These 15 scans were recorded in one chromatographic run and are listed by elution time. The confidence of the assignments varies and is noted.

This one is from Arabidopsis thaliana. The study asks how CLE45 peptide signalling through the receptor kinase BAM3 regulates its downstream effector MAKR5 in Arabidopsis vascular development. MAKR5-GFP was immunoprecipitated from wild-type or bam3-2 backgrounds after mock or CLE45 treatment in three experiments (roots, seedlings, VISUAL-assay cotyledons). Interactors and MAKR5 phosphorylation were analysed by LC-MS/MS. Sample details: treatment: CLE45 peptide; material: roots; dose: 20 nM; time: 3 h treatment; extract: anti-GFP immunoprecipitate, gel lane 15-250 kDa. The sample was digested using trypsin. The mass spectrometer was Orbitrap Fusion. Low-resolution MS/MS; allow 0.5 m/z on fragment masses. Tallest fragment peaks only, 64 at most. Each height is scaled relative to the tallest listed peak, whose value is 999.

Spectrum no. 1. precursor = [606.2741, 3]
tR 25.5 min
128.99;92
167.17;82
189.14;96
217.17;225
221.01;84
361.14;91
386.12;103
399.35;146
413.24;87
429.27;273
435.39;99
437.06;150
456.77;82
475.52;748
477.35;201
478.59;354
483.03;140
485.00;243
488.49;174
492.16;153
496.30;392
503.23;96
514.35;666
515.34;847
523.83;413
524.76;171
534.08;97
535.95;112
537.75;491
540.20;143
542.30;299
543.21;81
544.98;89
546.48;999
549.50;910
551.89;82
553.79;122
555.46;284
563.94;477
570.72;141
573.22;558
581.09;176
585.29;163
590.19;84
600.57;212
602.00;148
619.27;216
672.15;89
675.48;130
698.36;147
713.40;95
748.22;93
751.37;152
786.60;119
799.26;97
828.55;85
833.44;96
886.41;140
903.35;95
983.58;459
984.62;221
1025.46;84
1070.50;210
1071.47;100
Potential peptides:
* SETSNNNSPSTTTPHSR - 0.98
Mods: none
Error: +1.2 ppm
Neutral mass: 1815.800 Da
Stretches of unproven order: S1-E2, T3-N7, H15-R17
Assignments:
189.14 a2
217.17 b2
399.35 y3
492.16 y9 2+
496.30 y4
535.95 y10 2+
600.57 parent-H2O 3+
602.00 b12-H2O 2+
698.36 y6
799.26 y7
886.41 y8
983.58 y9
984.62 y9 iso1
1070.50 y10
1071.47 y10 iso1

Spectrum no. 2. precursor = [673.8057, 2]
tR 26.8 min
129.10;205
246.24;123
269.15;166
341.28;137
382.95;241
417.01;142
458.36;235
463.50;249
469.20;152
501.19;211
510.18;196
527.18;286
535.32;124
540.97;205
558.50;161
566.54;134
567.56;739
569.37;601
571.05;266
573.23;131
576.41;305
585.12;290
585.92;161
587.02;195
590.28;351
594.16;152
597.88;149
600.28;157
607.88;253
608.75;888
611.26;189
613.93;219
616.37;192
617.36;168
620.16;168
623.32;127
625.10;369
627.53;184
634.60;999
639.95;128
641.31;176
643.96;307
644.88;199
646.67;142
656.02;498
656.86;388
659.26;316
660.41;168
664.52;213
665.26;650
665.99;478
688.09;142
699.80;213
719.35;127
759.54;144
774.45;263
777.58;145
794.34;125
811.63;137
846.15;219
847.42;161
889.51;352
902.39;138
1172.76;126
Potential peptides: no confident match
Neutral mass: 1345.597 Da

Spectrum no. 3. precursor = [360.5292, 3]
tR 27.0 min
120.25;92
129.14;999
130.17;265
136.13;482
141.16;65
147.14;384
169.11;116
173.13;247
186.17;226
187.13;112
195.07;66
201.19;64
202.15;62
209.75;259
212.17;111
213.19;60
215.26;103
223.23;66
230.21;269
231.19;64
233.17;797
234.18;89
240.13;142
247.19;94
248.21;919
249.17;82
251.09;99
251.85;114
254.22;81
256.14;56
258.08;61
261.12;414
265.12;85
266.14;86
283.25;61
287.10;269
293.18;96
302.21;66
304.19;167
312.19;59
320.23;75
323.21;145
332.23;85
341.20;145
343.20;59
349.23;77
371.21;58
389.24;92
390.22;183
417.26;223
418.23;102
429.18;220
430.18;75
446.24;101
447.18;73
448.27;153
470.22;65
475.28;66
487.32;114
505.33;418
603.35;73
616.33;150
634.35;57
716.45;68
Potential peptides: no reliable match
Neutral mass: 1078.566 Da

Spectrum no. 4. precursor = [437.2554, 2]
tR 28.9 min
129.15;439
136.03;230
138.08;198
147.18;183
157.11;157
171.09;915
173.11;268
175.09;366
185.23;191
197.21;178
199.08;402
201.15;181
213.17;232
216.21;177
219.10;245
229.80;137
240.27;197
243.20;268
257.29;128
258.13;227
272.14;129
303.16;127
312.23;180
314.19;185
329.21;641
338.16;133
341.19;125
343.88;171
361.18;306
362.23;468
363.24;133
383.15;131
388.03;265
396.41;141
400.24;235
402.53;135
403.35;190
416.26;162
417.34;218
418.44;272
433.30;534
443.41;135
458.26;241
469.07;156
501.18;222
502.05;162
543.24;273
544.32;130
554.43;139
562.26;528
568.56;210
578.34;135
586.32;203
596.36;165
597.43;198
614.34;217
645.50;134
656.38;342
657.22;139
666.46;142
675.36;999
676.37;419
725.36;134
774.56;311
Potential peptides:
* VVLEASQK - 0.90
Mods: none
Error: -0.6 ppm
Neutral mass: 872.496 Da
Stretches of unproven order: S6-Q7
Assignments:
129.15 y1-H2O
147.18 y1
171.09 a2
199.08 b2
258.13 y2-NH3
312.23 b3
338.16 y6 2+
362.23 y3
363.24 y3 iso1
416.26 y4-NH3
433.30 y4
562.26 y5
675.36 y6
676.37 y6 iso1
774.56 y7

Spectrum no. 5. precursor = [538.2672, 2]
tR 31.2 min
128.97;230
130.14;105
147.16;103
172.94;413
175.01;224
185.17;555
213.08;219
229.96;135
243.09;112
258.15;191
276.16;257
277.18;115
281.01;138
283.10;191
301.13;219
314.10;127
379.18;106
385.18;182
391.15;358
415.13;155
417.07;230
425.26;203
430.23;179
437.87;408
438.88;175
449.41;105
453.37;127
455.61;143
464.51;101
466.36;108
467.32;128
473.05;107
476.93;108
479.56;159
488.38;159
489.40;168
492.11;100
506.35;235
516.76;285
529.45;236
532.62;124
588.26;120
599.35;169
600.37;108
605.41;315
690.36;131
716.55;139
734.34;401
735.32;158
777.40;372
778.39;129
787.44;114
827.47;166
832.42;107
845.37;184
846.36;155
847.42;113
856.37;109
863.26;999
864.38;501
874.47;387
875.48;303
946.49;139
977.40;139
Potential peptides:
* VLEEVDTDR - 0.98
Mods: none
Error: +0.5 ppm
Protein match: Probable calcium-binding protein CML27 (CML27, Q9LE22)
Neutral mass: 1074.520 Da
Stretches of unproven order: V1-L2, T7-D8
Assignments:
175.01 y1
185.17 a2
213.08 b2
314.10 a3
391.15 y3
506.35 y4
529.45 parent-H2O 2+
588.26 y5-NH3
605.41 y5
734.34 y6
735.32 y6 iso1
863.26 y7
864.38 y7 iso1

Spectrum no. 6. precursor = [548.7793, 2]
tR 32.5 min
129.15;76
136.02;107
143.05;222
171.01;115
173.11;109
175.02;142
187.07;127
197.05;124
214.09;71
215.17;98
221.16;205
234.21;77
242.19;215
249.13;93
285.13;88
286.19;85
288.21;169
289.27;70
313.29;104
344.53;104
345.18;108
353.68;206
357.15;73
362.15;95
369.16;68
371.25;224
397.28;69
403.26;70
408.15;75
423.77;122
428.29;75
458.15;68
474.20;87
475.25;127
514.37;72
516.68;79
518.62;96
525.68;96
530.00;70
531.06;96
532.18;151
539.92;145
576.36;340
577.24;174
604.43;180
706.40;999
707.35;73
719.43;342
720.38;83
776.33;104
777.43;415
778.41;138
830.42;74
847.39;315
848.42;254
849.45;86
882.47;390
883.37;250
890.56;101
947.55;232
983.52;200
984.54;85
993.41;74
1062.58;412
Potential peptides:
* LTYDEIQSK - 0.99
Mods: none
Error: -0.7 ppm
Neutral mass: 1095.544 Da
Stretches of unproven order: E5-I6, S8-K9
Assignments:
129.15 y1-H2O
136.02 Y immonium
215.17 b2
234.21 y2
345.18 y3-NH3
362.15 y3
475.25 y4 or b4-H2O
539.92 parent-H2O 2+
604.43 y5
719.43 y6
720.38 y6 iso1
882.47 y7
883.37 y7 iso1
983.52 y8
984.54 y8 iso1

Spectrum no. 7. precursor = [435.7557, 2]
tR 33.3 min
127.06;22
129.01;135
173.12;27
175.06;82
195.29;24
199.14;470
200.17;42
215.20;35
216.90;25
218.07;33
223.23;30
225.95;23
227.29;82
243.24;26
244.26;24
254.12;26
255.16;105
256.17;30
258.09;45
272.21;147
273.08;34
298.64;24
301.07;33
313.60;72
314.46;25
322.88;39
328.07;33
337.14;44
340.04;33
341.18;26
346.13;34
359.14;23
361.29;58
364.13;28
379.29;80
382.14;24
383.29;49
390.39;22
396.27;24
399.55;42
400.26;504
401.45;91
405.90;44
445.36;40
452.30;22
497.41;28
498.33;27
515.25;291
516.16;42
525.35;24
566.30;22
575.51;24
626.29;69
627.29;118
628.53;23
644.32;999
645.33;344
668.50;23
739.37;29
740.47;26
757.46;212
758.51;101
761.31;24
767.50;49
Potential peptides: not identified
Neutral mass: 869.497 Da

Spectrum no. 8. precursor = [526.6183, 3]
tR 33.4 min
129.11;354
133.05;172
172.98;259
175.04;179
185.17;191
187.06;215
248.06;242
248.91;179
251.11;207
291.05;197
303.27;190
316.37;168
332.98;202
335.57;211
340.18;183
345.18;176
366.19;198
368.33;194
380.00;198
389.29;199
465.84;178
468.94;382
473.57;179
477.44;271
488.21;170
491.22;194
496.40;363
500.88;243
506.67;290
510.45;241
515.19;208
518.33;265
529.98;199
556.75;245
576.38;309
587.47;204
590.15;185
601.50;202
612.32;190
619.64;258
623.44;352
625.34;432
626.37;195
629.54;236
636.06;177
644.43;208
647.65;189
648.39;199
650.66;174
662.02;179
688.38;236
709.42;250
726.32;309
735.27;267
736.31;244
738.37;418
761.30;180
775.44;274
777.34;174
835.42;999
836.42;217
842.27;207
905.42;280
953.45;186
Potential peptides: none found
Neutral mass: 1576.833 Da

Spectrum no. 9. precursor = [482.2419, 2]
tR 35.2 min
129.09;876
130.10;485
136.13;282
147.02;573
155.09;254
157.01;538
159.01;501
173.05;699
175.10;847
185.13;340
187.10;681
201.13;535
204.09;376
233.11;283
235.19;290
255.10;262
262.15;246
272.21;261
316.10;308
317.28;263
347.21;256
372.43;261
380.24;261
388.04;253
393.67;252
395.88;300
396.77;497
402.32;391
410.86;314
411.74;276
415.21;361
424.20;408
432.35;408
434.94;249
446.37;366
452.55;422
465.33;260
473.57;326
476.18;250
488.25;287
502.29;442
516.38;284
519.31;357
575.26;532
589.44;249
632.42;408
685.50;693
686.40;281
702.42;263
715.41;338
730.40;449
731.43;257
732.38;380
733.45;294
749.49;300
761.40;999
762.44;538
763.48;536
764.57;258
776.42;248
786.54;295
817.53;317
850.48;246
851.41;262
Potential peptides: unknown
Neutral mass: 962.469 Da

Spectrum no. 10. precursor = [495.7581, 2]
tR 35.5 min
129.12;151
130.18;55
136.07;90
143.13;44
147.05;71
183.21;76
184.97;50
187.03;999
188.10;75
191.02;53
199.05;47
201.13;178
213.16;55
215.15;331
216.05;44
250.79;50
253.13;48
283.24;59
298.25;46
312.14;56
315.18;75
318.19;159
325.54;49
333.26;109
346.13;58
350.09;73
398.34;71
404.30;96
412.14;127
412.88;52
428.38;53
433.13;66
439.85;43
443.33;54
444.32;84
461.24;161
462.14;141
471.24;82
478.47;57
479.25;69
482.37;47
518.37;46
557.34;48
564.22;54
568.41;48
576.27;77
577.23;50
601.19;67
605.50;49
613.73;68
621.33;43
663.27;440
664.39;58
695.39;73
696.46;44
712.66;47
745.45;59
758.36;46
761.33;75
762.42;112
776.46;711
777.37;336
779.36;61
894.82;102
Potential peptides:
* TILEESNGK - 0.60
* none of these - 0.40
Neutral mass: 989.502 Da
Assignments:
129.12 y1-H2O
147.05 y1
187.03 a2
215.15 b2
318.19 y3
568.41 b5-H2O
663.27 y6
664.39 y6 iso1
758.36 y7-H2O
776.46 y7
777.37 y7 iso1

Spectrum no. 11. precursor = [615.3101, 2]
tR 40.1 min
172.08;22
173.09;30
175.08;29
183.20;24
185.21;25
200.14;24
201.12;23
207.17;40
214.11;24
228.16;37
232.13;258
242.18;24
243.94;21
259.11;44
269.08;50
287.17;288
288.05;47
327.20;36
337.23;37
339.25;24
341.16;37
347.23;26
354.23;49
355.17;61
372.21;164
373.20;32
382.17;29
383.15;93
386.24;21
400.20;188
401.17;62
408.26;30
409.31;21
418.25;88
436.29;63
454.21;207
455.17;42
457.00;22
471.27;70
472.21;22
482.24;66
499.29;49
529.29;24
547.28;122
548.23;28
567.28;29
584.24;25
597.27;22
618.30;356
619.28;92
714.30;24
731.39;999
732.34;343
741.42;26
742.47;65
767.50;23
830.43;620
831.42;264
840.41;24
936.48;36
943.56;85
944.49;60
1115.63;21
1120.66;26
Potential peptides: unknown
Neutral mass: 1228.606 Da

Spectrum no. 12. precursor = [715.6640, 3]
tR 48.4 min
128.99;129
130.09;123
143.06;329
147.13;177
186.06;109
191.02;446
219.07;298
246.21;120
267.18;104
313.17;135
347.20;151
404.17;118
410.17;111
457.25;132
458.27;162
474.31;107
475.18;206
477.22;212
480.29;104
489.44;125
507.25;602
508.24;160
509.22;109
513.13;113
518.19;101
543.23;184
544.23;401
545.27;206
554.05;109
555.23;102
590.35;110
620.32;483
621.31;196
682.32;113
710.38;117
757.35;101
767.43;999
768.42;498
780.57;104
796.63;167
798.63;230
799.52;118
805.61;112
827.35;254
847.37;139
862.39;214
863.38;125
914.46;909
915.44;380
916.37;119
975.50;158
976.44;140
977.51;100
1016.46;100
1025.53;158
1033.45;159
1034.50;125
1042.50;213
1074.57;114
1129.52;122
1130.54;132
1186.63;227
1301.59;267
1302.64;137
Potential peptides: unidentified
Neutral mass: 2143.970 Da

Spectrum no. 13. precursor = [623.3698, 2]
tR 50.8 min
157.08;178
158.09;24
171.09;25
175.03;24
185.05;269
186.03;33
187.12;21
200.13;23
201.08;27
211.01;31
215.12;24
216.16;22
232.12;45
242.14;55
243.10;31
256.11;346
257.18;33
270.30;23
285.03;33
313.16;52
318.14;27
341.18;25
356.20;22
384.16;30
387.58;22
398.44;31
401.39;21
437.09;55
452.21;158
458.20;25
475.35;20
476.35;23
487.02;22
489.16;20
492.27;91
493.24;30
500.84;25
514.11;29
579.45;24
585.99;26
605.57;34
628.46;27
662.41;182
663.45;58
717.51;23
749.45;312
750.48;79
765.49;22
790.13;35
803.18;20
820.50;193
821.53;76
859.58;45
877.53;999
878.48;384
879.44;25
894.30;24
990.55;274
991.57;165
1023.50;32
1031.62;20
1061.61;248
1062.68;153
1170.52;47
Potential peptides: unassigned
Neutral mass: 1244.725 Da

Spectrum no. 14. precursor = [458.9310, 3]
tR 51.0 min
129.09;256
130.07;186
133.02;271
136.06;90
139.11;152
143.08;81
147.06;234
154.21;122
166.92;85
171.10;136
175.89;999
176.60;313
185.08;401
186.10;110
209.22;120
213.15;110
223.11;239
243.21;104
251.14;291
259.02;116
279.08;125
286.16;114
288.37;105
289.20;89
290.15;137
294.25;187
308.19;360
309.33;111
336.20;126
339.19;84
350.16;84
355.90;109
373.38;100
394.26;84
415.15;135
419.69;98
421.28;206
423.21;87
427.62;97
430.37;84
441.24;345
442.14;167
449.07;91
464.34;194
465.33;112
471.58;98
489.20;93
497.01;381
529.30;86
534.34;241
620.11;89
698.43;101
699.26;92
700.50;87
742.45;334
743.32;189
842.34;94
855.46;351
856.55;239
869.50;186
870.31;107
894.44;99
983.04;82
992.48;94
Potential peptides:
* VIGLHLYDGLFK - 0.95
Mods: none
Error: +0.3 ppm
Neutral mass: 1373.771 Da
Stretches of unproven order: V1-I2, G3-L4, Y7-D8, G9-L10
Assignments:
136.06 Y immonium
147.06 y1
185.08 a2
213.15 b2
294.25 y2
308.19 b6-H2O 2+
464.34 y4
497.01 y8 2+
742.45 y6
743.32 y6 iso1
855.46 y7
856.55 y7 iso1
992.48 y8

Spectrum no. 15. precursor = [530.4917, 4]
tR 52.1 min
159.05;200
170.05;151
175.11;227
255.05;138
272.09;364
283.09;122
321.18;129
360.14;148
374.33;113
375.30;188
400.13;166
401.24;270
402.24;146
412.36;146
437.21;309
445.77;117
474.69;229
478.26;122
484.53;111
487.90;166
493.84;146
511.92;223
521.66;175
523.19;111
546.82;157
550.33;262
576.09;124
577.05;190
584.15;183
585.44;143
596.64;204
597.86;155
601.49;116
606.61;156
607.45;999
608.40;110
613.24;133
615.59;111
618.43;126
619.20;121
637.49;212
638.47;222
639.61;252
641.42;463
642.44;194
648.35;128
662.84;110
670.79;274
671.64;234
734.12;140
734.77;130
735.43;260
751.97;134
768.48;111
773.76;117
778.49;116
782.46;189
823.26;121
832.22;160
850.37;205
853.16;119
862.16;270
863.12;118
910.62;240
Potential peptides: unidentified
Neutral mass: 2117.938 Da